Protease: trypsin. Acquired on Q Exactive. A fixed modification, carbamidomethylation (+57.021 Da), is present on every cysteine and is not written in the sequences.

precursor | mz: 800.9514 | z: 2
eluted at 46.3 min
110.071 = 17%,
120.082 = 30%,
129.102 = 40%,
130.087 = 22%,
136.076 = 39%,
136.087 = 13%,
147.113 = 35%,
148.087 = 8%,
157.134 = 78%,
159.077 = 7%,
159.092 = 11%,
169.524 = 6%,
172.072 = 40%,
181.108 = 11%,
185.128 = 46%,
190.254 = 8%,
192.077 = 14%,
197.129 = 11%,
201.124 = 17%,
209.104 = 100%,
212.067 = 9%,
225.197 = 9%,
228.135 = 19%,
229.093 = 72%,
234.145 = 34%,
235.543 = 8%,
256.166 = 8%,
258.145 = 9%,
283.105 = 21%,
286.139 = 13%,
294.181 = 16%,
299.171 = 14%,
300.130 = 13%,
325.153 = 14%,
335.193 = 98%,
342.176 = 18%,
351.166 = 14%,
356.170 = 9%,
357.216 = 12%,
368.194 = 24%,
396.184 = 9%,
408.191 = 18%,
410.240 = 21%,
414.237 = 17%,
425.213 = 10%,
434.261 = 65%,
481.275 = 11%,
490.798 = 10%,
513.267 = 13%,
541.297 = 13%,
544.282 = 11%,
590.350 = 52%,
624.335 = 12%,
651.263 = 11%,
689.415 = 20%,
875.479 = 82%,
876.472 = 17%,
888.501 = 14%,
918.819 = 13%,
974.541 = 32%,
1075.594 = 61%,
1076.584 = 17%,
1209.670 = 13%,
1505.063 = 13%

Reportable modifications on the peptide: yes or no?
No, there is none to report.

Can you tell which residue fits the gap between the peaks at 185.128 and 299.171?
Delta = 114.043; match: asparagine (N) (residue mass 114.043).

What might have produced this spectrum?
ALNGGLTVGEVGVVTSK
Reliability: secure

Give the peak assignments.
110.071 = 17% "?",
120.082 = 30% "?",
129.102 = 40% "y1-H2O",
130.087 = 22% "y1-NH3",
136.076 = 39% "?",
136.087 = 13% "?",
147.113 = 35% "y1",
148.087 = 8% "?",
157.134 = 78% "a2",
159.077 = 7% "?",
159.092 = 11% "?",
169.524 = 6% "?",
172.072 = 40% "internal NG",
181.108 = 11% "?",
185.128 = 46% "b2",
190.254 = 8% "?",
192.077 = 14% "?",
197.129 = 11% "?",
201.124 = 17% "internal TV",
209.104 = 100% "?",
212.067 = 9% "?",
225.197 = 9% "?",
228.135 = 19% "internal LN",
229.093 = 72% "internal NGG",
234.145 = 34% "y2",
235.543 = 8% "?",
256.166 = 8% "internal VGV",
258.145 = 9% "internal TVG",
283.105 = 21% "?",
286.139 = 13% "internal VGE",
294.181 = 16% "?",
299.171 = 14% "b3",
300.130 = 13% "?",
325.153 = 14% "?",
335.193 = 98% "y3",
342.176 = 18% "internal LNGG",
351.166 = 14% "?",
356.170 = 9% "?",
357.216 = 12% "internal GVVT",
368.194 = 24% "?",
396.184 = 9% "b5-NH3",
408.191 = 18% "?",
410.240 = 21% "?",
414.237 = 17% "?",
425.213 = 10% "?",
434.261 = 65% "y4",
481.275 = 11% "?",
490.798 = 10% "?",
513.267 = 13% "?",
541.297 = 13% "?",
544.282 = 11% "?",
590.350 = 52% "y6",
624.335 = 12% "?",
651.263 = 11% "?",
689.415 = 20% "y7",
875.479 = 82% "y9",
876.472 = 17% "?",
888.501 = 14% "?",
918.819 = 13% "?",
974.541 = 32% "y10",
1075.594 = 61% "y11",
1076.584 = 17% "?",
1209.670 = 13% "?",
1505.063 = 13% "?"

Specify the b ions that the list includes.
b2 and b3.

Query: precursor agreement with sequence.
By calculation the m/z is 800.9489, which means an error of +3.2 ppm.

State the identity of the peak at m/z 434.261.
At m/z 434.261 the ion is y4, which denotes the last 4 residues (VTSK), charge 1+.

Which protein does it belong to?
KaiC-like domain-containing protein (TPE_1537, S5ZN64, Treponema pedis), residues 18 to 34.